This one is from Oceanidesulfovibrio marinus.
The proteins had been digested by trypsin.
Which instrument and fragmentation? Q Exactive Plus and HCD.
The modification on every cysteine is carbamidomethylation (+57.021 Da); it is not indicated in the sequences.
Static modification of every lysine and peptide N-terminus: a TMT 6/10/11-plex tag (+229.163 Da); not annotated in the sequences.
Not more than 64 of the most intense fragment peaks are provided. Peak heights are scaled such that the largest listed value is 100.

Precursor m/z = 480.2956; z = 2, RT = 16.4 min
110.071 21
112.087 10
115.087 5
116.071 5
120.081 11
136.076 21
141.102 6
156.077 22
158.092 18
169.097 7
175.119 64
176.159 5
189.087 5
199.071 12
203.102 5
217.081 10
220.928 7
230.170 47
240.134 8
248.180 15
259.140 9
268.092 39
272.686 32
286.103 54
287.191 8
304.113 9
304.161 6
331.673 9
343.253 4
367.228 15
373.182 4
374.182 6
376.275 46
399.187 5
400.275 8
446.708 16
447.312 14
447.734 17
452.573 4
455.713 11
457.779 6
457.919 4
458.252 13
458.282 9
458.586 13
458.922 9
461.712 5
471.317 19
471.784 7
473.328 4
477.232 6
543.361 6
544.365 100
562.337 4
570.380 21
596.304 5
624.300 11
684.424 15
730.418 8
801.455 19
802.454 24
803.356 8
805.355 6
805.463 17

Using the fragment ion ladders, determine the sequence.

Precursor m/z = 480.2956, charge = 2+, neutral mass = 958.577 Da.

The b-ion series, read from the N-terminus, with a start of 1.007 (one proton):
b1 287.191: +286.184 = G with the terminal +229.16
b2 400.275: +113.084 = L/I
b3 471.317: +71.042 = A
b4 570.380: +99.063 = V
b5 684.424: +114.044 = N
MH+ - H2O - last b ion: 257.15 = a gap consistent with R + T

Putting the steps together: GLAVN[gap 257.15]. This is not a full sequence. Each L may be isoleucine.

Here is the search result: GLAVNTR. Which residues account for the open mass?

TR accounts for the 257.15 gap (calc. 257.149).
The whole peptide comes to 958.576 Da, against 958.577 measured.

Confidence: firm
Fragment ions:
m/z 112.087: immonium R-NH3
m/z 158.092: y1-NH3
m/z 175.119: y1
m/z 230.170: intact tag
m/z 259.140: y2-NH3
m/z 287.191: b1
m/z 373.182: y3-NH3
m/z 400.275: b2
m/z 471.317: b3
m/z 471.784: precursor-NH3(2+)
m/z 570.380: b4
m/z 684.424: b5